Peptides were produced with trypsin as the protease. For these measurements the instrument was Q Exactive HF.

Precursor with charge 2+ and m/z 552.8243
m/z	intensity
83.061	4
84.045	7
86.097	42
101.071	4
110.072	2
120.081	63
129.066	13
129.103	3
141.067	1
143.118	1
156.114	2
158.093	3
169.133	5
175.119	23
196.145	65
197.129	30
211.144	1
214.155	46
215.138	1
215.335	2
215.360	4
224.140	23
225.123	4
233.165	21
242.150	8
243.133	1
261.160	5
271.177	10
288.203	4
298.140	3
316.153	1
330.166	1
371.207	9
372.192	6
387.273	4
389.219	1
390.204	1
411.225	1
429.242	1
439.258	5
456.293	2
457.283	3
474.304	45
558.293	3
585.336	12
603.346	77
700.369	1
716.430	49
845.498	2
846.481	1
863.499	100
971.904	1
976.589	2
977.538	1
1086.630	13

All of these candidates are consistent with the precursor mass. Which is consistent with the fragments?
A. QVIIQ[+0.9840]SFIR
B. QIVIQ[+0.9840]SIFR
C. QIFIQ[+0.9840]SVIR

(C)
Matching the b and y ions to the spectrum gives 4 for A, 4 for B and 10 for C.

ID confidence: confident, 99%
Ions assigned: 863.499: y7, 603.346: y5, 120.081: immonium F, 716.430: y6, 214.155: a2, 474.304: y4, 86.097: immonium L/I, 224.140: b2-H2O, 175.119: y1, 233.165: int. IF-CO, 585.336: y5-H2O, 271.177: y2-NH3, 371.207: b3-H2O, 242.150: b2, 84.045: immonium Q-NH3, 372.192: b3-NH3, 261.160: int. IF, 225.123: b2-NH3, 101.071: a1, 288.203: y2, 387.273: y3, 298.140: int. Q[+0.9840]SV-H2O, 158.093: y1-NH3, 976.589: y8, 456.293: y4-H2O, 243.133: int. IQ[+0.9840], 390.204: int. FIQ[+0.9840], 316.153: int. Q[+0.9840]SV, 215.138: int. IQ[+0.9840]-CO, 700.369: b6-H2O, 330.166: int. IQ[+0.9840]S, 389.219: b3